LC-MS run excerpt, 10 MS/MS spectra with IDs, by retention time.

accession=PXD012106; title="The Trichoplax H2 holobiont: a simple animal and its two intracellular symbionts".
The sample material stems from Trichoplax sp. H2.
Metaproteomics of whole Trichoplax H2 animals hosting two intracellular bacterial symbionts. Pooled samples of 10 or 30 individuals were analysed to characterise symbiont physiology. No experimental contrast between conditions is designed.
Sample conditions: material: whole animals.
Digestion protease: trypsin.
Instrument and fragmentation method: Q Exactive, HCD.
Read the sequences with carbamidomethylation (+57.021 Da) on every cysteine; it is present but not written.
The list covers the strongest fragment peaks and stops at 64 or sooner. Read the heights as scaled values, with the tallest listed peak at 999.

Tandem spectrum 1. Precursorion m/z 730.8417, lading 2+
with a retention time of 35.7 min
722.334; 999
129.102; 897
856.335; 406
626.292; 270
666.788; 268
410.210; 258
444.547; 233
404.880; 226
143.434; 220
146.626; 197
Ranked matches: {"KFSNKDDNYSSR": "fairly confident"}
Calculated mass: 1459.6692 Da; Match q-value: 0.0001; Protein: RNA helicase (TRIADDRAFT_55837, B3RW01); Order taken from the database: F2-K5, N8-R12
Annotated peaks: y5 626.292, y11++ 666.788, prec-NH3++ 722.334, y7 856.335

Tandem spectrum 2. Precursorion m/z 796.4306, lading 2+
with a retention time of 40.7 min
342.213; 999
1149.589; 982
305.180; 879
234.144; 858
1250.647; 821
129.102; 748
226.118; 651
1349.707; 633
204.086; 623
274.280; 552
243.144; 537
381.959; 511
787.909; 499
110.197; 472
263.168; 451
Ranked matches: {"NKVTHIEGHGTIASK": "fairly confident"}
Calculated mass: 1590.8478 Da; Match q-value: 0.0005; Protein: dihydrolipoyl dehydrogenase (TRIADDRAFT_63944, B3RY02); Order taken from the database: N1-K2, H5-I12, S14-K15
Annotated peaks: y1-H2O 129.102, b2-NH3 226.118, y2 234.144, b2 243.144, y3 305.180, b3 342.213, prec-NH3++ 787.909, y11 1149.589, y12 1250.647, y13 1349.707

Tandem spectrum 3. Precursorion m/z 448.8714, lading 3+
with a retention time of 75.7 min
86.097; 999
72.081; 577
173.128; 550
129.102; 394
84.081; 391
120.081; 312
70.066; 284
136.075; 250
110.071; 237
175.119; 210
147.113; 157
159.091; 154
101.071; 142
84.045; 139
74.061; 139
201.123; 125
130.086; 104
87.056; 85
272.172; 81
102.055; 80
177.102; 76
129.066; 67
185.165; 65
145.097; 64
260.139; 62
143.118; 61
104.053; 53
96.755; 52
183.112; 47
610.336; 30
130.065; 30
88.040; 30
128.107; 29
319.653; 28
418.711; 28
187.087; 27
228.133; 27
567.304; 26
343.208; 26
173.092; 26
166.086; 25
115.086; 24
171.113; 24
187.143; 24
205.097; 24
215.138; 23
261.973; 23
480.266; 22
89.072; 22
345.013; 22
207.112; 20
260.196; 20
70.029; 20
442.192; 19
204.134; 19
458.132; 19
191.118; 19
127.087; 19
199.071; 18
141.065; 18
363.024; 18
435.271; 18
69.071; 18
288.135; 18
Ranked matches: {"TVEDWM[+15.9949]SHAPR": "confident"}
Calculated mass: 1343.5928 Da; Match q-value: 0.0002; Protein: Glycosyl hydrolase family 13 catalytic domain-containing protein (TRIADDRAFT_52838, B3RKN9); Order taken from the database: T1-V2, E3-M6
Annotated peaks: imm P 70.066, imm V 72.081, a1 74.061, imm E-H2O 84.045, imm D 88.040, imm E 102.055, imm M 104.053, imm H 110.071, imm W 159.091, a2 173.128, y1 175.119, b2-H2O 183.112, b2 201.123, y2 272.172, y3 343.208, y4 480.266, y5 567.304

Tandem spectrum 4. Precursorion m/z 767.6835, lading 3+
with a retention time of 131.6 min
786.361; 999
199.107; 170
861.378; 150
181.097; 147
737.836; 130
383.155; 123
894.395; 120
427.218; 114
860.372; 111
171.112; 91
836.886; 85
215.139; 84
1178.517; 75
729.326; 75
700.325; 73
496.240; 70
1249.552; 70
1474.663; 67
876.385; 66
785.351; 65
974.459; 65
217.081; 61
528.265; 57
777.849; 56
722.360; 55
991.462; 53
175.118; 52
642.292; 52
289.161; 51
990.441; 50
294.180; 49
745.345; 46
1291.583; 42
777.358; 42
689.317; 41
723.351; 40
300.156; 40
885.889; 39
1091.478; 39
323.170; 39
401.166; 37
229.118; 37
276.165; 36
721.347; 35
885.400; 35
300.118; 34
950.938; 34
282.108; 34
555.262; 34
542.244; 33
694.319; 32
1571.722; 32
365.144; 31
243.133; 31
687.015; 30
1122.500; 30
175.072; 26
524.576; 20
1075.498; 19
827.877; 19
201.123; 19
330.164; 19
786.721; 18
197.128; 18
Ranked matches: {"DSPTIDTPPQASTNFSSHENR": "confident"}
Calculated mass: 2300.0305 Da; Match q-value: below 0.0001; Protein: Sorting nexin (TRIADDRAFT_52067, B3RLN7); Order taken from the database: D1-S2, P9-Q10, N14-F15, H18-E19
Annotated peaks: internal PT-CO 171.112, a2 175.072, y1 175.118, internal PT-H2O 181.097, internal TI-H2O 197.128, internal PT 199.107, internal ID-CO 201.123, internal TI 215.139, internal DT 217.081, internal ID 229.118, b3-H2O 282.108, y2 289.161, b3 300.118, internal PPQ 323.170, internal TID 330.164, b4-H2O 383.155, b4 401.166, internal PTID 427.218, b5-H2O 496.240, internal PTIDT 528.265, y4 555.262, y5 642.292, y19+++ 700.325, y6 729.326, y13++ 737.836, y14-H2O++ 777.358, y14-NH3++ 777.849, y14++ 786.361, y15-H2O++ 827.877, y15++ 836.886, y16-H2O++ 885.400, y16-NH3++ 885.889, y16++ 894.395, y17++ 950.938, y8 990.441, y9 1091.478, y10 1178.517, y11 1249.552, y13 1474.663, y14 1571.722

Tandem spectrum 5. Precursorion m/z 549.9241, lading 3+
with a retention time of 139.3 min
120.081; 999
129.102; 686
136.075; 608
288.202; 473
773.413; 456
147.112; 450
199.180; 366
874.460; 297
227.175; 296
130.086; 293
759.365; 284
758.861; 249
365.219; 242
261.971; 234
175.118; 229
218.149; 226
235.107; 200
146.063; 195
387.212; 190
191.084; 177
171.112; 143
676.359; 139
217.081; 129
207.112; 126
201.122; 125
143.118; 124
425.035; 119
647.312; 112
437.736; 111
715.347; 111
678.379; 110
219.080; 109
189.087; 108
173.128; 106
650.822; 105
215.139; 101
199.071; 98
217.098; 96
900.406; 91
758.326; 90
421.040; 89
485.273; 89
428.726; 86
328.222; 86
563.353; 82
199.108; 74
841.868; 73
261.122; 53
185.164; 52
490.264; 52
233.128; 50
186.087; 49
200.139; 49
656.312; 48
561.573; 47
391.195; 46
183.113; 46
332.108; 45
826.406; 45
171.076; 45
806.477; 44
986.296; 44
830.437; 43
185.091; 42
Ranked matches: {"MSESDEYKDVVFAK": "confident"}
Calculated mass: 1646.7498 Da; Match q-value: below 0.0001; Protein: Thioredoxin (TRIADDRAFT_64378, B3SC05); Order taken from the database: S4-E6
Annotated peaks: imm F 120.081, y1-H2O 129.102, y1-NH3 130.086, imm Y 136.075, y1 147.112, y3++ 183.113, a2 191.084, y2-H2O 200.139, y2-NH3 201.122, y2 218.149, b2 219.080, internal ESD 332.108, y3 365.219, y8++ 485.273, y5 563.353, y11++ 650.822, y6 678.379, y12++ 715.347, y13++ 758.861, y13++ isotope 759.365, y7 806.477
Apparently also in the isolation window: LITPSVVSER [z=2] - y1 175.118, b2 227.175, b3 328.222, y3 391.195, y4 490.264, y6 676.359, y7 773.413, y8 874.460

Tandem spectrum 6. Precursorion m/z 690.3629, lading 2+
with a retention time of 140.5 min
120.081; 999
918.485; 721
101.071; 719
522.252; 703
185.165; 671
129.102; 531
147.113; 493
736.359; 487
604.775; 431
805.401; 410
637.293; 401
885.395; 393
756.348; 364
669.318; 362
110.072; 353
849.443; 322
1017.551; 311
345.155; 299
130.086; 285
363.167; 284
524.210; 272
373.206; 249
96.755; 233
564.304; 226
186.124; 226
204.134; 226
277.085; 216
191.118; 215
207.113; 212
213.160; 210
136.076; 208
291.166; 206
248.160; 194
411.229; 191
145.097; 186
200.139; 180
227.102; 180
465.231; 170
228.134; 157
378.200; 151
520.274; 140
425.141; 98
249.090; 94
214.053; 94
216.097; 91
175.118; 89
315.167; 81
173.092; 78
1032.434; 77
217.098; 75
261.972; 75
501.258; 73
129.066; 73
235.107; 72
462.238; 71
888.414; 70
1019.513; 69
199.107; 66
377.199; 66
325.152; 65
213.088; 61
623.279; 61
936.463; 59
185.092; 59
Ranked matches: {"FSQVLSNNLETK": "confident"}
Calculated mass: 1378.7092 Da; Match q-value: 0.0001; Protein: Small ribosomal subunit protein uS13 (TRIADDRAFT_35456, B3RN79); Order taken from the database: F1-S2, S6-L9
Annotated peaks: imm Q 101.071, imm F 120.081, y1-H2O 129.102, y1-NH3 130.086, y1 147.113, a2 207.113, b2-H2O 217.098, b2 235.107, y2 248.160, internal SQV 315.167, b3-H2O 345.155, b3 363.167, y3 377.199, b4 462.238, y10-H2O++ 564.304, y7 805.401, y8 918.485, y9 1017.551
Apparently also in the isolation window: IVDGHDVISTM[+15.9949]ESFGSSSGK [z=3] - y2 204.134, b2 213.160, y3 291.166, y4 378.200, y5 465.231, y6 522.252, b6 637.293, y7 669.318, b7 736.359, y8 756.348, b8 849.443, y9 885.395

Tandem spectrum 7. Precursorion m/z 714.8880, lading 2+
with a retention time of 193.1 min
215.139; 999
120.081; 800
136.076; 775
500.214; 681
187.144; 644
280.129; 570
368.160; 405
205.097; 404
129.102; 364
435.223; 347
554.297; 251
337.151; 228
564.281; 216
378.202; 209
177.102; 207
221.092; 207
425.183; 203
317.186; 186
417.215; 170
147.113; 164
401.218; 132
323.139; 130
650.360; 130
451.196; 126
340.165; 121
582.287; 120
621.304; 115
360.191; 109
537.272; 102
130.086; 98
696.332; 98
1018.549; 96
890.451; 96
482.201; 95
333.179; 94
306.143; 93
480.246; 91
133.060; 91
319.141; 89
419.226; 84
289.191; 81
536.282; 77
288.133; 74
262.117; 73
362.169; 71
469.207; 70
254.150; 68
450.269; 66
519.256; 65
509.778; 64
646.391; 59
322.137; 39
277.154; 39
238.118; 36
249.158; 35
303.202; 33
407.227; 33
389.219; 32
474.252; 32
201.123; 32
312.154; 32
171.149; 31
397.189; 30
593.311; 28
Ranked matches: {"[-17.0265]-QVTVKDEPVFGVK": "fairly confident"}
Calculated mass: 1427.7660 Da; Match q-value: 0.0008; Protein: SD-repeat containing protein B domain-containing protein (TRIADDRAFT_56039, B3RTT4); Order taken from the database: Q1-T3, D6-E7, P8-V9, G11-V12
Annotated peaks: imm F 120.081, y1-H2O 129.102, y1-NH3 130.086, y1 147.113, y3 303.202, b3 312.154, y4 450.269, y9++ 509.778, y6 646.391, y12-H2O++ 650.360, y8 890.451, y9 1018.549

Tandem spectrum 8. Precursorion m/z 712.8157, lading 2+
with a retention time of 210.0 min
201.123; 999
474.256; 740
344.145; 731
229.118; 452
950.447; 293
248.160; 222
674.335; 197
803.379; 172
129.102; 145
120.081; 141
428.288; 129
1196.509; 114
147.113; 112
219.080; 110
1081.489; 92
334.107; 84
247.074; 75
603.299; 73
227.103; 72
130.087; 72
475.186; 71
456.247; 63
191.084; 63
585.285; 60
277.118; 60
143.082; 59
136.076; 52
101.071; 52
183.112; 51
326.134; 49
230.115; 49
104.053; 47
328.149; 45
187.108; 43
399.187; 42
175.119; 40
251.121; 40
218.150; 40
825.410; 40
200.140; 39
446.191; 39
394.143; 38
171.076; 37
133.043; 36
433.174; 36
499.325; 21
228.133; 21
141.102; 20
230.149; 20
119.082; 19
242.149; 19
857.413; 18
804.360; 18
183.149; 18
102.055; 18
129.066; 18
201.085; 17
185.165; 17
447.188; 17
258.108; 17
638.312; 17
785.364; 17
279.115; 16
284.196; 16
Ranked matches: {"DLDMFEAEPETK": "confident"}
Calculated mass: 1423.6177 Da; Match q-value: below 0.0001; Protein: Retinol dehydrogenase 8 (TRIADDRAFT_63470, B3RJC7); Order taken from the database: D1-L2, P9-E10
Annotated peaks: imm E 102.055, imm M 104.053, imm F 120.081, y1-H2O 129.102, y1-NH3 130.087, y1 147.113, internal EA 201.085, a2 201.123, internal EP 227.103, b2 229.118, y2-H2O 230.149, internal DM 247.074, y2 248.160, internal MF-CO 251.121, internal FE 277.118, internal MF 279.115, b3-H2O 326.134, internal PET 328.149, b3 344.145, internal DMF 394.143, a4 447.188, y4-H2O 456.247, y4 474.256, b4 475.186, y5-H2O 585.285, y5 603.299, y6 674.335, y7-H2O 785.364, y7 803.379, y8 950.447, y9 1081.489, y10 1196.509
Apparently also in the isolation window: SMDVVSNASCTTNCLAPLAK [z=3] - y2 218.150, b2 219.080, b3 334.107, y4 428.288, b4 433.174, y5 499.325, b8 804.360

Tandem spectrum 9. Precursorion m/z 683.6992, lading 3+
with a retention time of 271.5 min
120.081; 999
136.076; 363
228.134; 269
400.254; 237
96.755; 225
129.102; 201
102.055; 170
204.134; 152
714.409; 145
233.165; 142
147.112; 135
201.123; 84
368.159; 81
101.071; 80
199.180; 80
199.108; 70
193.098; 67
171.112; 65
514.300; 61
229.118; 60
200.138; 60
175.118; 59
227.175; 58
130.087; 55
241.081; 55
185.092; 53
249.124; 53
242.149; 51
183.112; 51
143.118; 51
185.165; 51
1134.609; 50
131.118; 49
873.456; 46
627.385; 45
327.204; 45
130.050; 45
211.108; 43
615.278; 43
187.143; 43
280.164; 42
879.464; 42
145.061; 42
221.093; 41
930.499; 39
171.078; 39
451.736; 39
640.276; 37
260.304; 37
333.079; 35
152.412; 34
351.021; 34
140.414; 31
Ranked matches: {"INPSSTTTIFSSVSLNPVGK": "fairly confident"}
Calculated mass: 2048.0790 Da; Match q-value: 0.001; Protein: Aminopeptidase (TRIADDRAFT_63983, B3S0G8); Order taken from the database: I1-N2, P3-I9, F10-V13, P17-V18
Annotated peaks: imm F 120.081, y1-H2O 129.102, y1-NH3 130.087, y1 147.112, internal SL-H2O 183.112, internal PS 185.092, a2 200.138, internal SL 201.123, y2 204.134, b2-NH3 211.108, b2 228.134, y4 400.254, y5 514.300, y6 627.385, y7 714.409, y11 1134.609

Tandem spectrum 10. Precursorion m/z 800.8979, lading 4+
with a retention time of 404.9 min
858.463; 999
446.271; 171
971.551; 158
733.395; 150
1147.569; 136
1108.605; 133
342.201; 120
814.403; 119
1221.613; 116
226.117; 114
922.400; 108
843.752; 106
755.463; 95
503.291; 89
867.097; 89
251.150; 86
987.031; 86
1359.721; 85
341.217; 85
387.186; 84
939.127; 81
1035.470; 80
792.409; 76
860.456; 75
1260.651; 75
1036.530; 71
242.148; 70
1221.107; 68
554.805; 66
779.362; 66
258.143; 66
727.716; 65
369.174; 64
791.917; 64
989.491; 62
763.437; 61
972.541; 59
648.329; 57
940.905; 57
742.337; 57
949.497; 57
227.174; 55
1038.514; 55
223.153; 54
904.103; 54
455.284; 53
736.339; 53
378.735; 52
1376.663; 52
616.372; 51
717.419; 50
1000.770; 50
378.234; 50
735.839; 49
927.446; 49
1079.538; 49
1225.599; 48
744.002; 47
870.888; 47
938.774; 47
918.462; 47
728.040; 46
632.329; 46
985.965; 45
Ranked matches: {"IGSESQASPWDGHNDADLLVHLPISDGITR": "fairly confident"}
Calculated mass: 3199.5534 Da; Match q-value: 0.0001; Protein: Uncharacterized protein (TRIADDRAFT_49632, B3RKV6); Order taken from the database: I1-S3, S5-Q6, A7-S8, P9-W10, D11-D17, L19-V20, P23-I24, S25-D26, G27-R30
Annotated peaks: internal HL-CO 223.153, internal LL 227.174, internal HL 251.150, b3 258.143, internal DLL 342.201, b4-H2O 369.174, b4 387.186, y4 446.271, y10++ 554.805, y6 648.329, y13++ 717.419, b8-H2O 742.337, b21+++ 744.002, y22+++ 814.403, y8 858.463, y24+++ 867.097, b18++ 940.905, y9 971.551, y20++ 1079.538, y10 1108.605, y22++ 1221.107, y22++ isotope 1221.613